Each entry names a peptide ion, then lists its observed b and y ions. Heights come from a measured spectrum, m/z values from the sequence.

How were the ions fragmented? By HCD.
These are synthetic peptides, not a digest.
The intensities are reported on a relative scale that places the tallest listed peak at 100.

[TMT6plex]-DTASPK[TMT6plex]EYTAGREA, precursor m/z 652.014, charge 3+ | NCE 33
- 219.098 | 9 (y2)
- 345.197 | 100 (b1)
- 375.199 | 6 (y3)
- 432.220 | 13 (y4)
- 446.245 | 32 (b2)
- 503.257 | 17 (y5)
- 517.282 | 41 (b3)
- 529.816 | 45 (b6^2+)
- 594.337 | 99 (b7^2+)
- 604.305 | 76 (y6)
- 627.338 | 5 (y9^2+)
- 675.869 | 95 (b8^2+)
- 719.380 | 22 (y11^2+)
- 726.393 | 35 (b9^2+)
- 754.899 | 13 (y12^2+)
- 761.911 | 22 (b10^2+)
- 767.368 | 34 (y7)
- 790.422 | 22 (b11^2+)
- 805.423 | 45 (y13^2+)
- 896.411 | 9 (y8)

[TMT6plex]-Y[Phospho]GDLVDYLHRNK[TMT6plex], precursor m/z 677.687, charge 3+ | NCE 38
- 323.714 | 7 (y3^2+)
- 376.276 | 17 (y1)
- 392.243 | 11 (y4^2+)
- 448.785 | 5 (y5^2+)
- 473.200 | 9 (b1)
- 490.319 | 26 (y2)
- 530.317 | 100 (y6^2+)
- 587.830 | 7 (y7^2+)
- 637.364 | 3 (y8^2+)
- 645.248 | 41 (b3)
- 693.321 | 1 (b9^2+)
- 693.906 | 17 (y9^2+)
- 758.332 | 12 (b4)
- 779.931 | 3 (y11^2+)
- 783.479 | 4 (y4)
- 857.401 | 7 (b5)
- 896.563 | 1 (y5)
- 972.428 | 31 (b6)
- 1059.626 | 2 (y6)
- 1135.491 | 3 (b7)
- 1174.653 | 1 (y7)
- 1248.575 | 3 (b8)

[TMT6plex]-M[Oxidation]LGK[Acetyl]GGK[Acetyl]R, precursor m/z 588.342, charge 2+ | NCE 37
- 175.119 | 100 (y1)
- 345.224 | 9 (y2)
- 377.206 | 26 (b1)
- 402.246 | 8 (y3)
- 459.267 | 24 (y4)
- 629.373 | 15 (y5)
- 686.394 | 59 (y6)
- 717.417 | 12 (b4)
- 774.438 | 7 (b5)
- 799.478 | 55 (y7)
- 831.460 | 9 (b6)
- 1001.565 | 6 (b7)

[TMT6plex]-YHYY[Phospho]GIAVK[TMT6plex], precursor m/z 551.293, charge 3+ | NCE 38
- 265.650 | 18 (b2^2+)
- 347.182 | 20 (b3^2+)
- 376.276 | 71 (y1)
- 393.234 | 22 (b1)
- 468.696 | 77 (b4^2+)
- 475.344 | 59 (y2)
- 497.207 | 100 (b5^2+)
- 530.292 | 98 (b2)
- 546.381 | 87 (y3)
- 553.749 | 7 (b6^2+)
- 589.268 | 4 (b7^2+)
- 630.323 | 3 (y8^2+)
- 659.465 | 7 (y4)
- 693.356 | 16 (b3)
- 716.487 | 23 (y5)
- 936.385 | 5 (b4)
- 959.516 | 8 (y6)
- 993.407 | 15 (b5)
- 1106.491 | 2 (b6)

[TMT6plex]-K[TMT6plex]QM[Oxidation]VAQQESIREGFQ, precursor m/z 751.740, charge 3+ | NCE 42
- 147.076 | 43 (y1)
- 294.145 | 16 (y2)
- 294.218 | 41 (b1^2+)
- 351.166 | 2 (y3)
- 358.247 | 100 (b2^2+)
- 431.765 | 30 (b3^2+)
- 480.209 | 3 (y4)
- 481.299 | 12 (b4^2+)
- 516.817 | 9 (b5^2+)
- 580.847 | 9 (b6^2+)
- 587.428 | 26 (b1)
- 636.310 | 15 (y5)
- 644.876 | 5 (b7^2+)
- 709.397 | 7 (b8^2+)
- 715.487 | 14 (b2)
- 749.394 | 11 (y6)
- 752.913 | 4 (b9^2+)
- 836.426 | 44 (y7)
- 965.469 | 27 (y8)
- 1093.527 | 23 (y9)
- 1221.586 | 11 (y10)
- 1292.623 | 23 (y11)
- 1391.691 | 8 (y12)

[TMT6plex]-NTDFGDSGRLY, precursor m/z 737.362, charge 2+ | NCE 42
- 182.081 | 10 (y1)
- 295.165 | 10 (y2)
- 344.213 | 33 (b1)
- 445.261 | 15 (b2)
- 451.266 | 4 (y3)
- 508.288 | 8 (y4)
- 560.288 | 100 (b3)
- 590.283 | 6 (b9^2+)
- 595.320 | 93 (y5)
- 646.825 | 1 (b10^2+)
- 707.356 | 16 (b4)
- 710.347 | 3 (y6)
- 764.378 | 13 (b5)
- 767.368 | 6 (y7)
- 879.405 | 40 (b6)
- 914.437 | 37 (y8)
- 966.437 | 6 (b7)
- 1023.458 | 7 (b8)
- 1029.464 | 4 (y9)
- 1130.511 | 4 (y10)

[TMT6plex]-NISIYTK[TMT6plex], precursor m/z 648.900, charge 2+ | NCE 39
- 344.213 | 100 (b1)
- 376.276 | 41 (y1)
- 457.297 | 46 (b2)
- 477.323 | 39 (y2)
- 544.329 | 56 (b3)
- 657.413 | 36 (b4)
- 753.471 | 16 (y4)
- 820.477 | 20 (b5)
- 840.503 | 42 (y5)
- 921.524 | 8 (b6)
- 953.587 | 15 (y6)

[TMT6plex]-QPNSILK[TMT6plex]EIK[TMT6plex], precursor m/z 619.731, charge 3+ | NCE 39
- 358.229 | 66 (b1)
- 376.276 | 21 (y1)
- 488.334 | 5 (y4^2+)
- 489.360 | 12 (y2)
- 544.876 | 9 (y5^2+)
- 569.324 | 2 (b3)
- 601.418 | 4 (y6^2+)
- 618.402 | 10 (y3)
- 620.395 | 100 (b7^2+)
- 644.934 | 6 (y7^2+)
- 656.357 | 5 (b4)
- 684.916 | 10 (b8^2+)
- 701.955 | 5 (y8^2+)
- 741.458 | 7 (b9^2+)
- 750.482 | 77 (y9^2+)
- 769.441 | 4 (b5)
- 882.525 | 4 (b6)
- 975.660 | 3 (y4)
- 1088.744 | 3 (y5)

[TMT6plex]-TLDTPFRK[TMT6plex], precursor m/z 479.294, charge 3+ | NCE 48
- 266.692 | 2 (y2^2+)
- 331.218 | 55 (b1)
- 376.276 | 55 (y1)
- 388.753 | 8 (y4^2+)
- 439.276 | 13 (y5^2+)
- 444.302 | 31 (b2)
- 559.329 | 100 (b3)
- 660.377 | 18 (b4)
- 776.498 | 1 (y4)

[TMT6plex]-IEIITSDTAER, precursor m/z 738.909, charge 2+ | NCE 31
- 175.119 | 72 (y1)
- 304.162 | 4 (y2)
- 343.254 | 38 (b1)
- 375.199 | 5 (y3)
- 472.297 | 67 (b2)
- 476.246 | 100 (y4)
- 585.381 | 47 (b3)
- 591.273 | 4 (y5)
- 678.305 | 6 (y6)
- 698.465 | 37 (b4)

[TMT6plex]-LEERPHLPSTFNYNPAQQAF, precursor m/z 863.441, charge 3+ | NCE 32
- 166.086 | 6 (y1)
- 237.123 | 2 (y2)
- 343.254 | 2 (b1)
- 365.182 | 2 (y3)
- 472.297 | 2 (b2)
- 493.241 | 1 (y4)
- 552.822 | 5 (b7^2+)
- 601.339 | 2 (b3)
- 644.864 | 1 (b9^2+)
- 661.330 | 6 (y6)
- 695.388 | 4 (b10^2+)
- 757.441 | 1 (b4)
- 768.922 | 7 (b11^2+)
- 825.944 | 31 (b12^2+)
- 907.475 | 21 (b13^2+)
- 964.497 | 100 (b14^2+)
- 991.552 | 2 (b6)
- 1013.023 | 6 (b15^2+)
- 1048.542 | 18 (b16^2+)
- 1104.636 | 5 (b7)
- 1112.571 | 10 (b17^2+)
- 1176.600 | 1 (b18^2+)